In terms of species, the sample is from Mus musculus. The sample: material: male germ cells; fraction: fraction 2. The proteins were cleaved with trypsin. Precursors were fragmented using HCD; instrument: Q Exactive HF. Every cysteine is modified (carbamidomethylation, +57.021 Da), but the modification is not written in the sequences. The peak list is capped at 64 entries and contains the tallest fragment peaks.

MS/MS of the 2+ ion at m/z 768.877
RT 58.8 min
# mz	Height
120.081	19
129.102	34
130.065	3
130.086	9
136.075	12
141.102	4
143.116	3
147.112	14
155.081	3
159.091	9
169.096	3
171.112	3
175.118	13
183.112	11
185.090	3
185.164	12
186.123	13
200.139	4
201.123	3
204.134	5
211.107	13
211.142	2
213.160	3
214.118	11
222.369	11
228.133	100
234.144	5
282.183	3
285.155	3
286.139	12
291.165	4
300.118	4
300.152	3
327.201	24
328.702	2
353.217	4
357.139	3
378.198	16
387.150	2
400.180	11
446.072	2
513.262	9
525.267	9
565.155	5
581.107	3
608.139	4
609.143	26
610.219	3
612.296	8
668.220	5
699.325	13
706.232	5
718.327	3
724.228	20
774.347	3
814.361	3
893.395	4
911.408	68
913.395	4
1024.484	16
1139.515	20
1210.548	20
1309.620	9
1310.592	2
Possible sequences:
- INVADLPDSSFSSGK | 0.99
Calculated mass: 1535.7468 Da | Intensity explained: 72% | Backbone bonds with an ion: 13 of 14 | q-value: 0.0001 | Neutral mass: 1535.739 Da
Peak annotations:
| m/z | ion |
|---|---|
| 120.081 | imm F |
| 129.102 | y1-H2O |
| 130.086 | y1-NH3 |
| 143.116 | int. VA-CO |
| 147.112 | y1 |
| 171.112 | int. VA |
| 186.123 | y2-H2O |
| 200.139 | a2 |
| 204.134 | y2 |
| 211.107 | b2-NH3 |
| 211.142 | int. LP |
| 214.118 | int. NV |
| 228.133 | b2 |
| 285.155 | int. NVA |
| 286.139 | int. VAD |
| 291.165 | y3 |
| 300.118 | int. PDS |
| 300.152 | int. ADL |
| 327.201 | b3 |
| 378.198 | y4 |
| 387.150 | int. PDSS |
| 400.180 | int. NVAD |
| 513.262 | b5 |
| 525.267 | y5 |
| 612.296 | y6 |
| 699.325 | y7 |
| 814.361 | y8 |
| 893.395 | y9-H2O |
| 911.408 | y9 |
| 1024.484 | y10 |
| 1139.515 | y11 |
| 1210.548 | y12 |
| 1309.620 | y13 |